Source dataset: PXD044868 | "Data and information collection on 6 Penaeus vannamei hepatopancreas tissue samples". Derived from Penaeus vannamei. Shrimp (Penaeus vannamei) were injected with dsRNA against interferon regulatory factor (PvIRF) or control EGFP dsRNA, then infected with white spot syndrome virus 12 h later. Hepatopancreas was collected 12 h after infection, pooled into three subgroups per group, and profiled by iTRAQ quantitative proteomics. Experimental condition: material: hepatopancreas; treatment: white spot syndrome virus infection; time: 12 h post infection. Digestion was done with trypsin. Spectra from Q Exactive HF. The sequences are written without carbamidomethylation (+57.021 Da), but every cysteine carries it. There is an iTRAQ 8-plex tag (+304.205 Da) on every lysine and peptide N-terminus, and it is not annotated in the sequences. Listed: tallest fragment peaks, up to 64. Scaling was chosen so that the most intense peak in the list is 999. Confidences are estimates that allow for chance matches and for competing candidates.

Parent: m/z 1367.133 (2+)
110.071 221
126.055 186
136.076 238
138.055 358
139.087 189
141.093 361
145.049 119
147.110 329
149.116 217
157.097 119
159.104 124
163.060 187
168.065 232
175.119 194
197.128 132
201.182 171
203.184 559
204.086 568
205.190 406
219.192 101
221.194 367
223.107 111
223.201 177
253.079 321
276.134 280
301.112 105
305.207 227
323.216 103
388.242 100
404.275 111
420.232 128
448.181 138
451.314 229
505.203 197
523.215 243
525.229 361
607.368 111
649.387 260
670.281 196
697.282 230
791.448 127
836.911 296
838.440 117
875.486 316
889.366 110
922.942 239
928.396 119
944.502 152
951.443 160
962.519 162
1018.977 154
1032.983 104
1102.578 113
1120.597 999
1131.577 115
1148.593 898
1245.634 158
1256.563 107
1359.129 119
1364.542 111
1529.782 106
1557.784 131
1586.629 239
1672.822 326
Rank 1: TSRPESWPPSQNGDGYFQGDGF
Confidence in the match: 0.90
Other contenders: nothing close
PTMs: only the fixed ones
Chemical formula: C114[13C]7H169N32[15N]O40
Share of listed intensity explained: 31%
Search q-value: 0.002
Peak annotations: 136.076 [Y immonium]; 223.107 [y2]; 301.112 [QGD internal]; 448.181 [FQGD internal]; 505.203 [y5-H2O]; 523.215 [y5]; 649.387 [b3]; 670.281 [y6]; 875.486 [b5]; 944.502 [b6-H2O]; 962.519 [b6]; 1120.597 [a7]; 1131.577 [b7-NH3]; 1148.593 [b7]; 1245.634 [b8]; 1557.784 [b11]